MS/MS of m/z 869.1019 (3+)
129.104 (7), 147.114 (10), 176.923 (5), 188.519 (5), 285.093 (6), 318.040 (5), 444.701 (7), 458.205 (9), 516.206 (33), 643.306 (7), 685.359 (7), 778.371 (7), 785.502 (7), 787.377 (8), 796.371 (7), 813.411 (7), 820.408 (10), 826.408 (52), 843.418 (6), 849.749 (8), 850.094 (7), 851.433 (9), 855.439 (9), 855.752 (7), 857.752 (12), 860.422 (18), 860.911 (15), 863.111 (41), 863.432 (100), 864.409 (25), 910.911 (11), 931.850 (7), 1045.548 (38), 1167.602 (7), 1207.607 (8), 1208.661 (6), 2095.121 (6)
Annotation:
  129.10 y1-H2O+
  147.11 y1+
  458.21 b7++
  516.21 b4+
  785.50 y8+
  863.11 p-H2O+++
  863.43 p-NH3+++
  910.91 b15++
  1045.55 y19++
  1167.60 y21++
Candidate: RDEDNREPLYQGMTDRAGALAVK
Estimated confidence: 60%
Runners-up: something else, 40%
Precursor neutral mass: 2604.284 Da

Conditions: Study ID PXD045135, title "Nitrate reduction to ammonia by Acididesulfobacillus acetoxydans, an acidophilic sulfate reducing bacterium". The sample originates from Acididesulfobacillus acetoxydans. Conditions of this sample: strain: DSM 29876; material: cells; medium: anoxic basal medium with glycerol and yeast extract; time: mid-exponential phase; treatment: nitrate as electron acceptor (20 mM nitrate). The protein sample was treated with trypsin for digestion. The instrument was Orbitrap Exploris 480, and the fragmentation method was HCD.